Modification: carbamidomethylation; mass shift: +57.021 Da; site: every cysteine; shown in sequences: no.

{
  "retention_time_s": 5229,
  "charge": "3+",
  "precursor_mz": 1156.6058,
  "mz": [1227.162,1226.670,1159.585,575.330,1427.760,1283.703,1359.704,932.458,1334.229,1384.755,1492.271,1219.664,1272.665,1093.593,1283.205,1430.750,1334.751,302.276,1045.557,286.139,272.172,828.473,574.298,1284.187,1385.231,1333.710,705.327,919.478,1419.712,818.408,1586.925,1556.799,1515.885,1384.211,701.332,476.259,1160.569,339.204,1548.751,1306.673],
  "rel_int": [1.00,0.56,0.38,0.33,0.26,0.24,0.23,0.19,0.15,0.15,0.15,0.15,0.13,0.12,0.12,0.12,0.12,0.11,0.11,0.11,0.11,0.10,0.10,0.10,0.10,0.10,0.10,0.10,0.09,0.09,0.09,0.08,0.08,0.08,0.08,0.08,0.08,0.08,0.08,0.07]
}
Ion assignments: 701.332: y6, 1160.569: y10, 919.478: y16^2+, 1226.670: y22^2+, 1283.205: y23^2+, 1333.710: y24^2+, 1427.760: y26^2+, 1492.271: y27^2+, 286.139: b3, 1384.211: b26^2+, 1227.162: y22^2+ isotope, 1283.703: y23^2+ isotope
Ranking:
#1 EGVAQESTTLPAVFTVPIRPDVVNFVHTNMAK - 90%
Modifications: none
Calculated monoisotopic mass: 3466.7919 Da
Error: +1.1 ppm
Matched intensity: 44%
Cleavages seen: 9 of 31
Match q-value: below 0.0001
Measured neutral mass: 3466.796 Da

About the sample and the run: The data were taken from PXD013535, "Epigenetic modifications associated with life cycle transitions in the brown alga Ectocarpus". This one is from Ectocarpus siliculosus. Experimental condition: strain: Ec32; material: histones from isolated nuclei; extract: acid-extracted histones, SDS-PAGE gel band, protease digest. Digestion of the proteins employed trypsin. MS2 spectra: HCD, acquired on Q Exactive HF-X.